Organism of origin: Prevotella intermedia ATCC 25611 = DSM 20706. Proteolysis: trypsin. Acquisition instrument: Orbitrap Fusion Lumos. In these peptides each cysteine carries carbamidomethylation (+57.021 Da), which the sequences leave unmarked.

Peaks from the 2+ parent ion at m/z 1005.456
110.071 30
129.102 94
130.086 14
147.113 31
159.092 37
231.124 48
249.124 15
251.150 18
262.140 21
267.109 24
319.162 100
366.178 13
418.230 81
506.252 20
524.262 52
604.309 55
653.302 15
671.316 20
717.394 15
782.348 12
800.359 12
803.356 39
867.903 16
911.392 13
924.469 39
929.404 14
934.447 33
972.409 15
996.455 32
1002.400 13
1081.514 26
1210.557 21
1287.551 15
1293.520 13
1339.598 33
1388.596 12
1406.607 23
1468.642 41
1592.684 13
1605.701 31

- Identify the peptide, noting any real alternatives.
  EFKHEEEFGCLWVGDK, near certain

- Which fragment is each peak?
  110.071: Imm-H; 129.102: y1-H2O+; 130.086: y1-NH3+; 147.113: y1+; 159.092: Imm-W; 249.124: a2+; 262.140: y2+; 267.109: int HE; 319.162: y3+; 418.230: y4+; 524.262: b4-H2O+; 604.309: y5+; 653.302: b5-H2O+; 671.316: b5+; 717.394: y6+; 782.348: b6-H2O+; 800.359: b6+; 803.356: y13++; 911.392: b7-H2O+; 929.404: b7+; 934.447: y8+; 996.455: p-H2O++; 1081.514: y9+; 1210.557: y10+; 1293.520: b10+; 1339.598: y11+; 1388.596: b11-H2O+; 1406.607: b11+; 1468.642: y12+; 1592.684: b12+; 1605.701: y13+